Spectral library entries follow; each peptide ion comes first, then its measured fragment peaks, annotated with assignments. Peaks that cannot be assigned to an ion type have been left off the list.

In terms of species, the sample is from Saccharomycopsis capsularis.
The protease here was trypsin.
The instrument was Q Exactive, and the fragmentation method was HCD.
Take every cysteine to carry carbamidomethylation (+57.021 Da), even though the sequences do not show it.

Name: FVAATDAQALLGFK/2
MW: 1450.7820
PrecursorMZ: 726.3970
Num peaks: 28
115.0865 5 internal AA-CO
120.0806 95 immonium F
129.1019 6 y(1)-H2O
130.0858 5 y(1)-NH3
143.0810 5 internal AA
147.1120 11 y(1)
171.1122 5 internal VA
200.1021 3 internal AQ
217.0802 4 internal TD
219.1485 100 a(2)
242.1500 4 internal VAA
244.1283 3 internal AAT
247.1432 55 b(2)
270.1072 4 internal ATD-H2O
288.1181 4 internal ATD
294.1797 4 y(2)
318.1802 25 b(3)
351.2019 11 y(3)
386.1649 5 internal DAQA
464.2849 11 y(4)
577.3645 6 y(5)
648.4057 9 y(6)
776.4575 3 y(7)
847.4958 11 y(8)
962.5304 9 y(9)
1063.5701 9 y(10)
1134.5975 6 y(11)
1205.6432 13 y(12)
Probability correct: 99%

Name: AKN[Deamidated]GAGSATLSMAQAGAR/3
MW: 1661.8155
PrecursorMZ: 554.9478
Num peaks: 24
101.0710 11 immonium Q
104.0527 28 immonium M
129.0655 17 internal GA
158.0919 9 y(1)-NH3
173.1278 100 internal LS-CO
175.1190 32 y(1)
183.1116 10 b(2)-NH3
191.0838 11 internal SM-CO
200.1028 15 internal AQ
200.1383 15 b(2)
201.1230 15 internal LS
219.0789 13 internal SM
286.1511 8 y(3)-NH3
303.1753 29 y(3)
357.1855 12 y(4)-NH3
374.2122 44 y(4)
502.2701 51 y(5)
573.3086 91 y(6)
658.3033 10 b(8)
704.3456 34 y(7)
741.3461 19 b(9)-H2O
759.3621 11 b(9)
791.3807 68 y(8)
904.4656 8 y(9)
Probability correct: 85%